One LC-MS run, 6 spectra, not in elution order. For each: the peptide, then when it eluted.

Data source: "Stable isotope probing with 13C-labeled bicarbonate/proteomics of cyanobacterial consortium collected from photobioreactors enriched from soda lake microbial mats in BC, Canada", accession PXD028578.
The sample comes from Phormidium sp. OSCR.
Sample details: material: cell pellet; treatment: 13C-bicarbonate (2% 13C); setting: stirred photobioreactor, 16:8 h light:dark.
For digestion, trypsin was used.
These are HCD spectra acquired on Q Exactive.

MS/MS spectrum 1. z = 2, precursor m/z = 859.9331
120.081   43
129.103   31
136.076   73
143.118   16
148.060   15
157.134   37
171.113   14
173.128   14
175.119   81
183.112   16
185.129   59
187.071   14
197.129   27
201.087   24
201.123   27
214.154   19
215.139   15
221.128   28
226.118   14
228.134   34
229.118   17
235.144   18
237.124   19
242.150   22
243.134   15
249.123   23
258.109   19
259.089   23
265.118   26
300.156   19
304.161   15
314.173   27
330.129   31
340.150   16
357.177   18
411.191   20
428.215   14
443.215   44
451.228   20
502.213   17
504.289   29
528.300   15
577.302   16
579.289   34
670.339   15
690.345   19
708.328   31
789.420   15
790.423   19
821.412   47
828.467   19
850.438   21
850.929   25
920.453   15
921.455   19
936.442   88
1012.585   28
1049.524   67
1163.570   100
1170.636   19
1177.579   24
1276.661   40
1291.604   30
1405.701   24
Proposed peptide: IAEELNLDLEQFER (high)
Labelled peaks: 175.119: y1; 304.161: y2; 451.228: y3; 579.289: y4; 708.328: y5; 821.412: y6; 936.442: y7; 1049.524: y8; 1163.570: y9; 1276.661: y10; 1405.701: y11; 185.129: b2; 314.173: b3; 443.215: b4; 670.339: b6; 157.134: a2; 850.929: precursor-H2O++; 201.087: int. AE; 201.123: int. LD-CO; 215.139: int. EL-CO; 228.134: int. LN; 229.118: int. LD; 243.134: int. EL; 258.109: int. EQ; 330.129: int. AEE; 357.177: int. ELN; 120.081: immonium F
Elution time: 174.6 minutes

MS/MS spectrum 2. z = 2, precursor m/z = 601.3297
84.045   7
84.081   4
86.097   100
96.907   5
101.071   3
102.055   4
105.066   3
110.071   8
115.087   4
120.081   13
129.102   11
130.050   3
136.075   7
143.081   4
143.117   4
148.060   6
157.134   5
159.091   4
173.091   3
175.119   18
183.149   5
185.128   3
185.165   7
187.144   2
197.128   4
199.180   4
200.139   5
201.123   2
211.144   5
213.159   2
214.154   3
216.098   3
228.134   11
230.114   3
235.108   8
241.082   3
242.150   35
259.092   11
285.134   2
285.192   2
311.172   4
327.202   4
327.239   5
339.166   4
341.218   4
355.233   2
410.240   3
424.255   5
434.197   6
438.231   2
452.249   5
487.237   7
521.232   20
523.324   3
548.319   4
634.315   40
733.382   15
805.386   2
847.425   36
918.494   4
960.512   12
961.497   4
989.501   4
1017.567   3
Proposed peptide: AGIINVLSSGDR (high)
Labelled peaks: 175.119: y1; 434.197: y4; 521.232: y5; 634.315: y6; 733.382: y7; 847.425: y8; 960.512: y9; 242.150: b3; 355.233: b4; 452.249: b5-NH3; 101.071: a2; 214.154: a3; 327.239: a4; 185.165: int. VL-CO; 200.139: int. IN-CO; 201.123: int. LS; 213.159: int. VL; 228.134: int. IN; 327.202: int. INV; 341.218: int. IIN; 86.097: immonium L/I
Elution time: 128.2 minutes

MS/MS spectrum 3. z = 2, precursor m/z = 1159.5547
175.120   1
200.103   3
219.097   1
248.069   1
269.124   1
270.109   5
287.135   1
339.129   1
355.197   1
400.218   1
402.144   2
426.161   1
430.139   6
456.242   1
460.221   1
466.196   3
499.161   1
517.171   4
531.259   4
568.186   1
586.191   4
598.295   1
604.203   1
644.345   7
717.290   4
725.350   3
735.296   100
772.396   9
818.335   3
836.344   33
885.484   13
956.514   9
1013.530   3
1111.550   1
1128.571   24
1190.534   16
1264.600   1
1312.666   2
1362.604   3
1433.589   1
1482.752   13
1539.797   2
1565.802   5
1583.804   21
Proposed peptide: MKEAALQIAGDPSGITPGDC(+57.02)SSL (high)
Labelled peaks: 466.196: y4; 735.296: y7; 836.344: y8; 1190.534: y12; 460.221: b4; 531.259: b5; 644.345: b6; 772.396: b7; 885.484: b8; 956.514: b9; 1128.571: b11; 1312.666: b13; 1482.752: b15; 1583.804: b16; 717.290: y7-H2O; 818.335: y8-H2O; 1111.550: b11-NH3; 1565.802: b16-H2O; 248.069: int. C(+57.02)S; 270.109: int. GDP; 355.197: int. PSGI; 400.218: int. KEAA; 430.139: int. PGDC(+57.02); 456.242: int. PSGIT; 517.171: int. PGDC(+57.02)S; 604.203: int. PGDC(+57.02)SS
Elution time: 153.8 minutes

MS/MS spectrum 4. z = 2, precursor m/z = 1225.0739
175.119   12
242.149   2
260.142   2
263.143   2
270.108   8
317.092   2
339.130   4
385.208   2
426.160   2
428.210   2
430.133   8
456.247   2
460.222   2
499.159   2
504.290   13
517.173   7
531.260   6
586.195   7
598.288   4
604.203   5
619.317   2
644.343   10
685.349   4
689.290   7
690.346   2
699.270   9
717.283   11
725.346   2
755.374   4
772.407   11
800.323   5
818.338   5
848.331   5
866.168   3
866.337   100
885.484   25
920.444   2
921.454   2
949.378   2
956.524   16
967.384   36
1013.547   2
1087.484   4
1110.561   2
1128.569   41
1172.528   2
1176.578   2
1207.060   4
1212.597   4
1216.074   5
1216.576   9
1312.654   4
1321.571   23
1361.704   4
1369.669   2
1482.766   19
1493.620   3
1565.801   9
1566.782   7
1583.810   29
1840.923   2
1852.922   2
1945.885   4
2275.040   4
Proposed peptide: MKEAALQIAGDPSGITPGDC(+57.02)SSLM (high)
Labelled peaks: 263.143: y2; 866.337: y8; 967.384: y9; 1321.571: y13; 1493.620: y15; 260.142: b2; 460.222: b4; 531.260: b5; 644.343: b6; 772.407: b7; 885.484: b8; 956.524: b9; 1013.547: b10; 1128.569: b11; 1312.654: b13; 1369.669: b14; 685.349: b14++; 1482.766: b15; 1583.810: b16; 1852.922: b19; 848.331: y8-H2O; 949.378: y9-H2O; 755.374: b7-NH3; 1110.561: b11-H2O; 1565.801: b16-H2O; 1566.782: b16-NH3; 1216.074: precursor-H2O++; 1216.576: precursor-NH3++; 242.149: int. LQ; 270.108: int. GDP; 385.208: int. EAAL; 456.247: int. PSGIT; 517.173: int. PGDC(+57.02)S; 604.203: int. PGDC(+57.02)SS
Elution time: 166.4 minutes

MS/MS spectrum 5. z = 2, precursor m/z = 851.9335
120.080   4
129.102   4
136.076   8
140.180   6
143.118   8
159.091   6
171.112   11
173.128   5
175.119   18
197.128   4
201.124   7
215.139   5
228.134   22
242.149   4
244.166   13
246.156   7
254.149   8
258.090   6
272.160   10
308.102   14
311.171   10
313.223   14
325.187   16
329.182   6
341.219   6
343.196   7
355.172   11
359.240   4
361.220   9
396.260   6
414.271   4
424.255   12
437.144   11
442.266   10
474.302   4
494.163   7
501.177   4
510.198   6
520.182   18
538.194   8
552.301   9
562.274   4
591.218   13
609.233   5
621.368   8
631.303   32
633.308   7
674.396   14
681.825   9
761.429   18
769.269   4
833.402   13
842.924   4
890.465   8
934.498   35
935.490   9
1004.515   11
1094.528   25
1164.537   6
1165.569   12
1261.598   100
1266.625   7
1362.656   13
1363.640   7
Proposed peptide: VAGLTPC(+57.02)NESPAFIAR (high)
Labelled peaks: 175.119: y1; 246.156: y2; 359.240: y3; 674.396: y6; 761.429: y7; 890.465: y8; 1004.515: y9; 1164.537: y10; 1261.598: y11; 631.303: y11++; 1362.656: y12; 681.825: y12++; 171.112: b2; 228.134: b3; 341.219: b4; 442.266: b5; 424.255: b5-H2O; 143.118: a2; 313.223: a4; 414.271: a5; 842.924: precursor-H2O++; 197.128: int. LT-H2O; 215.139: int. LT; 242.149: int. AGL; 254.149: int. GLT-H2O; 258.090: int. PC(+57.02); 272.160: int. GLT; 343.196: int. AGLT; 501.177: int. PC(+57.02)NE; 120.080: immonium F
Elution time: 130.9 minutes

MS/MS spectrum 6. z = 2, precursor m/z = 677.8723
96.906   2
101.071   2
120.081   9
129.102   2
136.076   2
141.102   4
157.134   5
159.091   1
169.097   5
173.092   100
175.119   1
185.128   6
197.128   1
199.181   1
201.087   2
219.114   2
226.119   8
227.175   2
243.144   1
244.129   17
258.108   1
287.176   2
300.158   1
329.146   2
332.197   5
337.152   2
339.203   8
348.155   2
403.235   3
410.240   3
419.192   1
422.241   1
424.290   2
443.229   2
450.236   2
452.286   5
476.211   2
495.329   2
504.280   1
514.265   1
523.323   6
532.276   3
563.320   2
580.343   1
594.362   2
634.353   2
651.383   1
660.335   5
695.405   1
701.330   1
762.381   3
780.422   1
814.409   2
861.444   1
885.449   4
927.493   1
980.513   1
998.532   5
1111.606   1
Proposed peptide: ALFAEQPQLIAPG (high)
Labelled peaks: 173.092: y2; 244.129: y3; 695.405: y7; 185.128: b2; 332.197: b3; 403.235: b4; 532.276: b5; 660.335: b6; 885.449: b8; 998.532: b9; 1111.606: b10; 226.119: y3-H2O; 339.203: y4-H2O; 514.265: b5-H2O; 980.513: b9-H2O; 157.134: a2; 504.280: a5; 141.102: int. AP-CO; 169.097: int. AP; 199.181: int. LI-CO; 201.087: int. AE; 219.114: int. FA; 227.175: int. LI; 258.108: int. EQ; 329.146: int. AEQ; 348.155: int. FAE; 452.286: int. PQLI; 476.211: int. FAEQ; 523.323: int. PQLIA; 101.071: immonium Q; 120.081: immonium F
Elution time: 185.4 minutes